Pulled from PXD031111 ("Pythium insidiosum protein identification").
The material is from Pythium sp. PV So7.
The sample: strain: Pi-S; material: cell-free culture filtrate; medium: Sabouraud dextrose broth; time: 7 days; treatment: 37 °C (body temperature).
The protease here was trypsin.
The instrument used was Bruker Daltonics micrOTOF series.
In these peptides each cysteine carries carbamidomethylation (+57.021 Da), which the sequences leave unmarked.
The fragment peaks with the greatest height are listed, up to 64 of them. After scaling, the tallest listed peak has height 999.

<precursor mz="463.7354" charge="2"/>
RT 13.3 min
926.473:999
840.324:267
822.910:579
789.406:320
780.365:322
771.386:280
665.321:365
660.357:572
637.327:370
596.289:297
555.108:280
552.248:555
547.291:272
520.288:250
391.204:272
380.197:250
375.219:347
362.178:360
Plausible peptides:
  HELGDLDK, 0.99
Modifications: none; Formula: C39H63N11O15; Monoisotopic mass: 925.4505 Da; Matched intensity: 63%; Cleavages seen: 6 of 7; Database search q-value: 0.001; Observed mass: 925.456 Da
Fragment annotation: [(375.219, "y3"), (660.357, "y6"), (789.406, "y7"), (380.197, "b3"), (552.248, "b5"), (665.321, "b6"), (780.365, "b7"), (771.386, "y7-H2O"), (362.178, "b3-H2O"), (926.473, "precursor")]